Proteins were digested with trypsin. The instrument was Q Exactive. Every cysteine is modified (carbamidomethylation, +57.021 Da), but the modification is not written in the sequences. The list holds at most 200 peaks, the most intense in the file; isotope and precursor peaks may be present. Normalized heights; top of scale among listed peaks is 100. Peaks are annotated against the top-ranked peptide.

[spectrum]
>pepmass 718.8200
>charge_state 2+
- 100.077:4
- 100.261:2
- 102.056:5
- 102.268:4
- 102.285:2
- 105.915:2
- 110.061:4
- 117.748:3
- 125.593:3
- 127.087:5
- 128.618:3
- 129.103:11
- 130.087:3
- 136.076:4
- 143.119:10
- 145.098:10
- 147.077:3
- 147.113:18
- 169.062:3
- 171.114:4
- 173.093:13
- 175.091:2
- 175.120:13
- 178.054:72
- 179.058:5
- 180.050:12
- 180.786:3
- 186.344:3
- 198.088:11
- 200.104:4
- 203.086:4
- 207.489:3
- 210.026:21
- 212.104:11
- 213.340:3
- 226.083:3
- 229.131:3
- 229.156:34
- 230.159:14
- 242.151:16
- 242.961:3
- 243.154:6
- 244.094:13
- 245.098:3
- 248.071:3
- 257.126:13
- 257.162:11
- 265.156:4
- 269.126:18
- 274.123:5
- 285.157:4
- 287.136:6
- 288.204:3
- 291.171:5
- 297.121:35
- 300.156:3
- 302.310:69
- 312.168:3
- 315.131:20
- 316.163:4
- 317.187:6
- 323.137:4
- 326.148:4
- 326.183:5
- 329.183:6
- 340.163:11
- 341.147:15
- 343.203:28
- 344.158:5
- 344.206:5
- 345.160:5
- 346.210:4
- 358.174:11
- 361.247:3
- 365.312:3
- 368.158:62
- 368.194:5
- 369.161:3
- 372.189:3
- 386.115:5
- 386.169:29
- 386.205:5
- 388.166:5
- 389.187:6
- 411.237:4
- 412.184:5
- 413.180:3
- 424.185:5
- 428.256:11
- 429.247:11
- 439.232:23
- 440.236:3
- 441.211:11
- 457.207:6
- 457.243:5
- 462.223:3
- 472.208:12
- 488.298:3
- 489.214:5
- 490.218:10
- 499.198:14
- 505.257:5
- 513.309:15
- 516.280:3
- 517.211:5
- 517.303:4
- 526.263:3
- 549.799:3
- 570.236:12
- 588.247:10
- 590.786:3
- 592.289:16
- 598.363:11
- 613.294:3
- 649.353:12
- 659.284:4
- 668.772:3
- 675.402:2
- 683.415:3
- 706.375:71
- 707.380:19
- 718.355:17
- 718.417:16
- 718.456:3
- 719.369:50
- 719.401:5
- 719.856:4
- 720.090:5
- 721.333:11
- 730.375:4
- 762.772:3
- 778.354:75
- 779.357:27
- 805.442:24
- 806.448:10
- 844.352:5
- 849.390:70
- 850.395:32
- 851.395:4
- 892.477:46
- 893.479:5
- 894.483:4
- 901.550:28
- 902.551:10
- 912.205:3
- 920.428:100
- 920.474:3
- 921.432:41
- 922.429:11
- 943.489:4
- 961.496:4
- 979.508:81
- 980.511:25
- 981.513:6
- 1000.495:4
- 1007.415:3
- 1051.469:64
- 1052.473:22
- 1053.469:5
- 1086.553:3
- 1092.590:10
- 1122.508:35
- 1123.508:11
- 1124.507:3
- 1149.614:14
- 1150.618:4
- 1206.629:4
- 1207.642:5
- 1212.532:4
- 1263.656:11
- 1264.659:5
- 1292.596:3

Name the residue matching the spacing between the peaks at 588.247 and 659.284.
For a gap of 71.037, the match is alanine (A), with residue mass 71.037.

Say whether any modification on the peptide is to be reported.
No, there is none to report.

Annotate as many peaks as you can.
y1 175.120; y4 505.257; y5 592.289; y6 721.333; y7 778.354; y8 849.390; y9 920.428; y10 1051.469; y11 1122.508; b3 244.094; b4 315.131; b5 386.169; b6 517.211; b7 588.247; b8 659.284; b2-H2O 169.062; b3-H2O 226.083; b4-H2O 297.121; b5-H2O 368.158; b6-H2O 499.198; b7-H2O 570.236; a1 102.056; a4 287.136; a5 358.174; a6 489.214; internal-GAA 200.104; internal-GGAA 257.126; internal-AAM 274.123; internal-AAMA 345.160; b3 isotope 245.098; b5-H2O isotope 369.161; y7 isotope 779.357; y8 isotope 850.395; y8 2nd isotope 851.395; y9 isotope 921.432; y9 2nd isotope 922.429; y10 isotope 1052.473; y10 2nd isotope 1053.469; y11 isotope 1123.508; y11 2nd isotope 1124.507

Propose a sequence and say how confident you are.
EGGAAMAAGESMAQR
Estimated confidence: 99%

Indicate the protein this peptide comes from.
Oligoribonuclease, mitochondrial (REXO2, A2VE52), residues 28 to 42.

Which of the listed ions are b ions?
b3, b4, b5, b6, b7 and b8.

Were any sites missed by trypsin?
Missed sites: 0.

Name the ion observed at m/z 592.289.
You are looking at y5 at m/z 592.289, which corresponds to the last 5 residues (SMAQR), charge 1+.